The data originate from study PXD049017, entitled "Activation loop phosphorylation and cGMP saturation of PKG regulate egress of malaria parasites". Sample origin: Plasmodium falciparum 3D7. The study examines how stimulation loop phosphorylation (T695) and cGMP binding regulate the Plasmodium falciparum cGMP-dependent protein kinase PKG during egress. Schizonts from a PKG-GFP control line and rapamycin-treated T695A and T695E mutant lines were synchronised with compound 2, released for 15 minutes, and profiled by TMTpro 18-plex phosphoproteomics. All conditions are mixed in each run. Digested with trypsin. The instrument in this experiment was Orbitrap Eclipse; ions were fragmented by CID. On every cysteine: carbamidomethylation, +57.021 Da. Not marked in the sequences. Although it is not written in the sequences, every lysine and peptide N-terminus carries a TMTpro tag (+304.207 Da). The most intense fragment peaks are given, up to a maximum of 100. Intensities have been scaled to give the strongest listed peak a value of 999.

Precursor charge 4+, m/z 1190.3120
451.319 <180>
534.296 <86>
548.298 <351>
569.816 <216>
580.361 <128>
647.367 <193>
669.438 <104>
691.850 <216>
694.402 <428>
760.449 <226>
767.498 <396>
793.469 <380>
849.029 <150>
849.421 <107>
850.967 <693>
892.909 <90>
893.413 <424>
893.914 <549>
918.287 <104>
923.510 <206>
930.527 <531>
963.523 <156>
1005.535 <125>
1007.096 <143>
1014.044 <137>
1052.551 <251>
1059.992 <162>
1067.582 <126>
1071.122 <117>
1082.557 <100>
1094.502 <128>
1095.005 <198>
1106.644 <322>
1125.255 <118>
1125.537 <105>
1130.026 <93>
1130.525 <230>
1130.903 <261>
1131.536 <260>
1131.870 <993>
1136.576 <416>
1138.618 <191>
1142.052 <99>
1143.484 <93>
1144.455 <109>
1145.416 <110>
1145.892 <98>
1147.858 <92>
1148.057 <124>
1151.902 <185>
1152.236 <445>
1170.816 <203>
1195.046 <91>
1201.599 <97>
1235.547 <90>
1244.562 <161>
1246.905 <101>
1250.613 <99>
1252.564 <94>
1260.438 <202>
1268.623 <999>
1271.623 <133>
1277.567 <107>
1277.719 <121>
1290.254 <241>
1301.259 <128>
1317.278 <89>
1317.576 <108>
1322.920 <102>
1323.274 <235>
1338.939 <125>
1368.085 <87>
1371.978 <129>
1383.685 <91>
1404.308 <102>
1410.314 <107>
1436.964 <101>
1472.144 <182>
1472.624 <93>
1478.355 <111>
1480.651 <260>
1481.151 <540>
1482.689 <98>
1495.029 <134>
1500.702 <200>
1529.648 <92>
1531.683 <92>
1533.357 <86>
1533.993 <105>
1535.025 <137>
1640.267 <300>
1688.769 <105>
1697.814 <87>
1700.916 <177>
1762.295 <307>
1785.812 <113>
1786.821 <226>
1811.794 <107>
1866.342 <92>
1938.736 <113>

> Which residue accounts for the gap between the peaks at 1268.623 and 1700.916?
The step is 432.293; lysine (K) with a TMTpro tag has residue mass 432.302 and matches it.

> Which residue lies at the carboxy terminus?
Lysine [K].

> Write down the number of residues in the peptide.
It has 32 residues.

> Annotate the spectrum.
451.319: y1
580.361: y2
694.402: y3
793.469: y4
930.527: y5
1067.582: y6
534.296: y6^2+
1138.618: y7
569.816: y7^2+
691.850: y9^2+
1697.814: y12
849.421: y12^2+
1059.992: y15^2+
1143.484: y16^2+
1529.648: y23^2+
1404.308: y30^3+
548.298: b2
647.367: b3
760.449: b4
923.510: b5
1052.551: b6
1268.623: b8
1700.916: b9
850.967: b9^2+
963.523: b11^2+
1014.044: b12^2+
1201.599: b15^2+
1688.769: b23^2+
1094.502: y16-H3PO4^2+
1130.026: y17-H3PO4^2+
1317.576: y20-H3PO4^2+
1368.085: y21-H3PO4^2+
1480.651: y23-H3PO4^2+
1136.576: b7-NH3
1250.613: b8-H2O
1005.535: b12-NH3^2+
1271.623: b17-H3PO4^2+
1095.005: y16-H3PO4^2+ iso1
1130.525: y17-H3PO4^2+ iso1
1481.151: y23-H3PO4^2+ iso1

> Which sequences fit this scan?
#1 QDVLYETDKPQTMDEAS[Phospho]YEETVDEDAHHVNEK [98%]